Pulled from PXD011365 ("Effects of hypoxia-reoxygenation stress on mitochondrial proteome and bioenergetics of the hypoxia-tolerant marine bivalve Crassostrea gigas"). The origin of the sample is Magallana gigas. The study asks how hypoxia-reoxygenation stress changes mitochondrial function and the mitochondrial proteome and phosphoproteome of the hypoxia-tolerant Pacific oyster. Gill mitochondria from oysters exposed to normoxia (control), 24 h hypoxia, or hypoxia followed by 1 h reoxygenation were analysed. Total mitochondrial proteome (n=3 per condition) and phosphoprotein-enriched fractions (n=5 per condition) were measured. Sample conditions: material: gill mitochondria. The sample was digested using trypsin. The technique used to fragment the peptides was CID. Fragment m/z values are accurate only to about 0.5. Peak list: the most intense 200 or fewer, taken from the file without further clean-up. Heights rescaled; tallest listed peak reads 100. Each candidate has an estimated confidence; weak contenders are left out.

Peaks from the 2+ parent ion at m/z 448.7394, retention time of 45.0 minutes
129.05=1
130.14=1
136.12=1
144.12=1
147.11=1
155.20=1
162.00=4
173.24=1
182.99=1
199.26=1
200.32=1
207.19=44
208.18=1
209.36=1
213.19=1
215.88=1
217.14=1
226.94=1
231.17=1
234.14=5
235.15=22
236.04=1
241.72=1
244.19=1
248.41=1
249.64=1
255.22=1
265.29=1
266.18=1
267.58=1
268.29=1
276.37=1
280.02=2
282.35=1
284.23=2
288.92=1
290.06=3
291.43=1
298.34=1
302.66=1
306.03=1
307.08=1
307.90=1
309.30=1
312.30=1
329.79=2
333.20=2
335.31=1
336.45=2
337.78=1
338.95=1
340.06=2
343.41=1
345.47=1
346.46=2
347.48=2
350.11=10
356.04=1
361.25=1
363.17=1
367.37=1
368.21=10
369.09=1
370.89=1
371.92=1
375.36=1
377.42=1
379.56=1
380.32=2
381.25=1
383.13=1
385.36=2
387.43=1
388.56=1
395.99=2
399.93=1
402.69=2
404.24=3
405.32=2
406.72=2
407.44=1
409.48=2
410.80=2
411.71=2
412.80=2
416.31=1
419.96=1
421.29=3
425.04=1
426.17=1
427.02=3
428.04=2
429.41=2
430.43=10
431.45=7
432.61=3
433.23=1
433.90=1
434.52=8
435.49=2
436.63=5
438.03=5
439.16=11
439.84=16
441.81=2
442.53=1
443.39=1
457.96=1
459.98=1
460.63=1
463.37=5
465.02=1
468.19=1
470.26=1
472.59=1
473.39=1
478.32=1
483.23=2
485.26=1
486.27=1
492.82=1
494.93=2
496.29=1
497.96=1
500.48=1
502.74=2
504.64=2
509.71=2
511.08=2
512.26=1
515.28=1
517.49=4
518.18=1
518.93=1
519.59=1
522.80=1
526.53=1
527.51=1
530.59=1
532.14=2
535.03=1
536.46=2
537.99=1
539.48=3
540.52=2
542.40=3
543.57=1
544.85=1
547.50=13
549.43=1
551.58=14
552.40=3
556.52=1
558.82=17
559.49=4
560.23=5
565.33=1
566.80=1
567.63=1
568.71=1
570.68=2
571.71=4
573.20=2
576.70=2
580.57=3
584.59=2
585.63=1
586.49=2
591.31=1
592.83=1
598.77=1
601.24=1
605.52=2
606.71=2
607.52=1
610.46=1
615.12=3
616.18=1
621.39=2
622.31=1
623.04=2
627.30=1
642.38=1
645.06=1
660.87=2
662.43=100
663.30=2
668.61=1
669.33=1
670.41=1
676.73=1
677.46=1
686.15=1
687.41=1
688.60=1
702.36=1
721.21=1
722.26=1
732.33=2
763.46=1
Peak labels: 234.14 (y2) | 434.52 (y4) | 547.50 (y5) | 662.43 (y6) | 235.15 (b2) | 350.11 (b3) | 463.37 (b4) | 207.19 (a2) | 439.84 (prec-H2O 2+) | 435.49 (y4 13C) | 663.30 (y6 13C)
Peptide call: SFDISISK
Confidence: secure
Other possibilities: -
Modifications: none
Elemental formula: C40H65N9O14
Monoisotopic mass: 895.4651 Da
Bond coverage: 4 of 7
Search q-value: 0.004
Protein match: Fibropellin-1 (A0A8W8JHD7)
Position in protein: 1541-1548
Species: Magallana gigas
Order not shown by the fragments: S1-F2, S5-I6, S7-K8